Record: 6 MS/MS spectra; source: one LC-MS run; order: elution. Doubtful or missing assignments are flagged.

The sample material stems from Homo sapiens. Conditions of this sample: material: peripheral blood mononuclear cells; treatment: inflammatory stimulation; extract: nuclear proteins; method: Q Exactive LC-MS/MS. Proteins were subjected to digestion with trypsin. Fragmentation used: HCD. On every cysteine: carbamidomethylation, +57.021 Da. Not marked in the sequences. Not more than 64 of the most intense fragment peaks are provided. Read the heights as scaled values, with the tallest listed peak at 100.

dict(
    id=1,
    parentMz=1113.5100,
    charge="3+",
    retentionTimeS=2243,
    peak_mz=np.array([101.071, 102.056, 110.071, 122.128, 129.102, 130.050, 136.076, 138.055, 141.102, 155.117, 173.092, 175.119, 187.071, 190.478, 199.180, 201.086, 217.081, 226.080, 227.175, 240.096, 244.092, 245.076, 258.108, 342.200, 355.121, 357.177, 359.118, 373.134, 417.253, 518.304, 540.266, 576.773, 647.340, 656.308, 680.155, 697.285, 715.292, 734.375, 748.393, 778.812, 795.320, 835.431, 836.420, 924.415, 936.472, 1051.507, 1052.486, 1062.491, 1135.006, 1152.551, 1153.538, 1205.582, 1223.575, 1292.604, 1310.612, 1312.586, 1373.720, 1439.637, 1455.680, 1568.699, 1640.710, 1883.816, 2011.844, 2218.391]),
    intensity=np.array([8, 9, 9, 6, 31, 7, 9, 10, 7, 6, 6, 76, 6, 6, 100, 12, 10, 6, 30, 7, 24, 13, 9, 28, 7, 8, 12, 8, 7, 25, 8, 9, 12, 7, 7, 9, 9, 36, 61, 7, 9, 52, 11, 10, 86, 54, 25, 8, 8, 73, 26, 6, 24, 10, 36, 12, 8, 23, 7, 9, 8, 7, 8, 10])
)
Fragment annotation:
101.071,Imm-Q
102.056,Imm-E
173.092,int. AT
175.119,y1
187.071,int. EG
199.180,a2
201.086,int. EA
217.081,int. ES
226.080,int. EN-18
227.175,b2
240.096,int. QE-18
244.092,int. EN
245.076,int. DE
258.108,int. QE
342.200,b3
355.121,int. ENE-18
357.177,int. ENL
359.118,int. DEN
373.134,int. ENE
417.253,y3
518.304,y4
576.773,y10^2
647.340,y5
734.375,y6
835.431,y7
924.415,b8-17
936.472,y8
1051.507,y9
1052.486,b9-17
1135.006,y21^2
1152.551,y10
1205.582,y11-18
1223.575,y11
1292.604,y12-18
1310.612,y12
1312.586,y24^2
1439.637,y13
1455.680,b12
1568.699,y14
2011.844,y19
First choice: LLDENENLQEKEGGEAEESATDTTSETNKR selected as M+1
Estimated confidence: good, 90%
PTMs: none

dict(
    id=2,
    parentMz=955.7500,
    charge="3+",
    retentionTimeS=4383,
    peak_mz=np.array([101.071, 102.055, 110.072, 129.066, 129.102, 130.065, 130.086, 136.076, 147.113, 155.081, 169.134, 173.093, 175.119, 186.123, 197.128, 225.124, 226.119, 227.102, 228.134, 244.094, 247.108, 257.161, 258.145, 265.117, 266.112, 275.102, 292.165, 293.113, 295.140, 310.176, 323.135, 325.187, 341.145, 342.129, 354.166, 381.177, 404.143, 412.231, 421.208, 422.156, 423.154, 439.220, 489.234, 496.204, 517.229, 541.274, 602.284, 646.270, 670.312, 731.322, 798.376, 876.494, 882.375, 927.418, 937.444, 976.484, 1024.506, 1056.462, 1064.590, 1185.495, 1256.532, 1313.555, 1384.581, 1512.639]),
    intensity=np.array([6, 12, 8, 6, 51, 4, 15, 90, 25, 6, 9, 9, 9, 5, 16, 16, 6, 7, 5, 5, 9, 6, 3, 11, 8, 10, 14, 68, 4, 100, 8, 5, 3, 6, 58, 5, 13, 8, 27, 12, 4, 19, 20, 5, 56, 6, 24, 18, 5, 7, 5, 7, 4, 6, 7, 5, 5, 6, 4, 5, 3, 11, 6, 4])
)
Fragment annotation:
101.071,Imm-Q
102.055,a1
110.072,Imm-H
129.102,y1-18
130.086,y1-17
147.113,y1
257.161,y2-18
258.145,y2-17
266.112,b3-18
323.135,b4-18
341.145,b4
412.231,y3
541.274,y4
670.312,y5
798.376,y6
882.375,b9
927.418,y7
1056.462,y8
1185.495,y9
1256.532,y10
1313.555,y11
1384.581,y12
1512.639,y14
First choice: EGPGPEDTVQDN[+0.9840]LGAAGAEEEQEEHQK
Estimated confidence: tentative, 60%
Other candidates: EGPGPEDTVQ[+0.9840]DNLGAAGAEEEQEEHQK (speculative, 30%); EGPGPEDTVQDNLGAAGAEEEQEEHQK selected as M+1 (speculative, 5%)

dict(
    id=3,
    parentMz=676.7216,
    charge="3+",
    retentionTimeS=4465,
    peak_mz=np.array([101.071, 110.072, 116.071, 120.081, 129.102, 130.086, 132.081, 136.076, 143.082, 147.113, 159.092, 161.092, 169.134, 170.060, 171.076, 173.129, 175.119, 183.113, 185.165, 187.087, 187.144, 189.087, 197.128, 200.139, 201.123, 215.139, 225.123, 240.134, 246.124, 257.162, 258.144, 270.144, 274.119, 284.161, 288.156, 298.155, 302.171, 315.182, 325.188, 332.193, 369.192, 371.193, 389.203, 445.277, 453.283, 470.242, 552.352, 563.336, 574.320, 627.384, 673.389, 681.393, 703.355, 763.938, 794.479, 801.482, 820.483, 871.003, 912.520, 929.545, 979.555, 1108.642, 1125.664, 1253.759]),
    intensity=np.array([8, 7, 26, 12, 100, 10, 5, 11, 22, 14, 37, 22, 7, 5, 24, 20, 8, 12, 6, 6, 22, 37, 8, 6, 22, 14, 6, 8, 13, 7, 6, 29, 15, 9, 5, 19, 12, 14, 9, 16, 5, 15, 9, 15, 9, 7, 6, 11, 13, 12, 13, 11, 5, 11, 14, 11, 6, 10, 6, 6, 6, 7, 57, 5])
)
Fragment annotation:
101.071,Imm-Q
129.102,y1-18
130.086,y1-17
147.113,y1
159.092,Imm-W
161.092,a2
169.134,int. PV-28
171.076,b2-18
173.129,int. TV-28
183.113,int. TV-18
187.144,int. TL-28
189.087,b2
197.128,int. PV
201.123,int. TV
215.139,int. TL
246.124,int. SW-28
257.162,y2-18
258.144,y2-17
270.144,b3-18
274.119,int. SW
284.161,int. TVT-18
288.156,b3
302.171,int. TVT
315.182,int. WK
325.188,int. PVQ
332.193,y3
371.193,b4-18
389.203,b4
445.277,y4
453.283,int. KPVQ
552.352,int. PVQKV
563.336,y10^2
574.320,y5
627.384,y11^2
673.389,y6
681.393,int. PVQKVE
763.938,y13^2
801.482,y7
820.483,y14^2
871.003,y15^2
912.520,y8-17
929.545,y8
1108.642,y10-17
1125.664,y10
1253.759,y11
First choice: STVTLSWKPVQKVEIGQK
Estimated confidence: firm, 99%
PTMs: none; Error: +0.7 ppm

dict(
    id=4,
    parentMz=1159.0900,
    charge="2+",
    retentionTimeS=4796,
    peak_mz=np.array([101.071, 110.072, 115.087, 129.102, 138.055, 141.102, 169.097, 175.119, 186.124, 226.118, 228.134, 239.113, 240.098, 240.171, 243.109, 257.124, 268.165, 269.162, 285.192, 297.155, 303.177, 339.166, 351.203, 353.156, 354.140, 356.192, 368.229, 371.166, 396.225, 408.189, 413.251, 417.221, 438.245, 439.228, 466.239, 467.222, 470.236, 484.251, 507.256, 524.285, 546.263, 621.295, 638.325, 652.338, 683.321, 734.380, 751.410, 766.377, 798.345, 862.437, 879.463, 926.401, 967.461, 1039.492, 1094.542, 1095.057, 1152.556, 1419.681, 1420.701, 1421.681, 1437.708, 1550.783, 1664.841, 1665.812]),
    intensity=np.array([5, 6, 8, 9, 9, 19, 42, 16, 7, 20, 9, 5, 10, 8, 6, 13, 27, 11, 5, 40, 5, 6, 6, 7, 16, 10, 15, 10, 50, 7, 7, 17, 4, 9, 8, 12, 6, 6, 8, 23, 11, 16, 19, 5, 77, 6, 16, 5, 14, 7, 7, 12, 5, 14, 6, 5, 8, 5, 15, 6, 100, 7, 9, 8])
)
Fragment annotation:
101.071,a2
110.072,Imm-H
141.102,int. AP-28
169.097,int. AP
175.119,y1
226.118,b3
228.134,int. VQ
243.109,int. QN
257.124,int. QQ
268.165,int. PAV
269.162,a4
297.155,b4
303.177,y2
356.192,int. VQQ
368.229,a5
371.166,int. QQN
396.225,b5
417.221,y3
470.236,int. VQQN
484.251,int. QQNI
507.256,b6-17
524.285,b6
546.263,y4
638.325,int. PAVQQN
652.338,b7
683.321,y5
766.377,b8
798.345,y6
862.437,b9-17
879.463,b9
926.401,y7
1039.492,y8
1094.542,y19^2
1152.556,y9
1419.681,y12-18
1420.701,y12-17
1437.708,y12
1550.783,y13
1664.841,y14
First choice: GAPAVQQNIPSTLLQDHENQR selected as M+1
Estimated confidence: good, 90%
PTMs: none

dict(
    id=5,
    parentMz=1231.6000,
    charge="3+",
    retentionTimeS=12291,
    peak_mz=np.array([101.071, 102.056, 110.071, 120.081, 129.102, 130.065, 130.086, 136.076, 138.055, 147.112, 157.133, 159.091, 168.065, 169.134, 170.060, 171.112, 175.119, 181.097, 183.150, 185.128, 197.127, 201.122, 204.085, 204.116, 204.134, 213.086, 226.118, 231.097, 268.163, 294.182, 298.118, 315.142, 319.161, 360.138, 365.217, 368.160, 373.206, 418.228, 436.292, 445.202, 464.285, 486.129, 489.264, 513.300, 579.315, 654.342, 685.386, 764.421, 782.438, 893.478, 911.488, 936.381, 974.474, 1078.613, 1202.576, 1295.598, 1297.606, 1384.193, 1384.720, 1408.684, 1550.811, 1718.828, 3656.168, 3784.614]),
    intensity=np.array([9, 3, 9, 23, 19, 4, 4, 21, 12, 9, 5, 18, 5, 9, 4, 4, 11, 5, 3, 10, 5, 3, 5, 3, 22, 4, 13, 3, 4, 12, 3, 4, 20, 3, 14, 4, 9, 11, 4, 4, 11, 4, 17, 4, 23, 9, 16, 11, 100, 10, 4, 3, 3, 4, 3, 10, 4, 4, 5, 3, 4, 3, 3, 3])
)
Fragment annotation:
101.071,Imm-Q
102.056,Imm-E
120.081,Imm-F
129.102,y1-18
130.086,y1-17
136.076,Imm-Y
147.112,y1
157.133,a2
159.091,Imm-W
169.134,int. PV-28
171.112,int. LG
185.128,b2
197.127,int. PV
204.134,y2
213.086,int. TE-18
226.118,int. PQ
231.097,int. TE
268.163,int. PVA
294.182,int. PPV
315.142,int. WQ
319.161,y3
360.138,int. TEE
365.217,int. PPVA
368.160,int. FGY
418.228,y4
464.285,int. PPVAV
489.264,y5
579.315,int. PPVAVD
685.386,y7
764.421,y8-18
782.438,y8
893.478,y9-18
911.488,y9
First choice: LAEPQLREENDLGLFGYWQTEEYQ[+0.9840]PPVAVDGK
Estimated confidence: tentative, 50%
Other candidates: LAEPQLREENDLGLFGYWQTEEYQPPVAVDGK selected as M+1 (speculative, 30%); LAEPQLREENDLGLFGYWQ[+0.9840]TEEYQPPVAVDGK (speculative, 10%)

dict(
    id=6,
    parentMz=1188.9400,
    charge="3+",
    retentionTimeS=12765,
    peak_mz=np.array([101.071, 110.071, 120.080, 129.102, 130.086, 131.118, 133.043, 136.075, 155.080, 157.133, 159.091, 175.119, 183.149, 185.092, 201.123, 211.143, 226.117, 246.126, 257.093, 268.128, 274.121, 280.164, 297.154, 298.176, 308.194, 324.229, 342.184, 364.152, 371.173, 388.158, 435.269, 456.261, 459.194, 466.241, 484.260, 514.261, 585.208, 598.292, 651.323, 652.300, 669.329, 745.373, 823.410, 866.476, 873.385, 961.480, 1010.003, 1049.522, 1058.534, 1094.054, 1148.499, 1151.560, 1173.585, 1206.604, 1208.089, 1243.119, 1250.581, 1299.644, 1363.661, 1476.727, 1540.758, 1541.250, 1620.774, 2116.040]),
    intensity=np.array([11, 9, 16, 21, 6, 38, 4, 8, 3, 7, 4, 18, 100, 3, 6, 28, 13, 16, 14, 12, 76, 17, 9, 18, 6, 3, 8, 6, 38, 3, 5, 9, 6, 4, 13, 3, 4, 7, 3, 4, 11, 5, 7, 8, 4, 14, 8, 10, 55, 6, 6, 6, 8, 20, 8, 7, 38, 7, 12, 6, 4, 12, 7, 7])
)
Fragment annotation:
101.071,Imm-Q
110.071,Imm-H
120.080,Imm-F
133.043,Imm-C(cam)
155.080,int. PG
159.091,Imm-W
175.119,y1
183.149,int. PI-28
185.092,int. PS
201.123,int. IS
211.143,int. PI
226.117,int. PQ
246.126,a2
274.121,b2
280.164,int. PIS-18
297.154,int. APQ
298.176,int. PIS
308.194,int. PIP
324.229,int. IPI
371.173,b3
388.158,int. SWN
435.269,y3
456.261,a4
459.194,int. SWNA
466.241,b4-18
484.260,b4
598.292,int. PISWN
669.329,int. PISWNA
823.410,y6
961.480,y17^2
1010.003,y18^2
1049.522,y19-18^2
1058.534,y19^2
1094.054,y20^2
1206.604,y22^2
1250.581,y10
1363.661,y11
1476.727,y12
1540.758,y28^2
1541.250,y28^2 isotope
2116.040,y19
First choice: LCPIPISWNAPQAPPGPGPHLLPSNECVELFR selected as M+1
Estimated confidence: fair, 75%
Other candidates: LCPIPISWN[+0.9840]APQAPPGPGPHLLPSNECVELFR (speculative, 15%)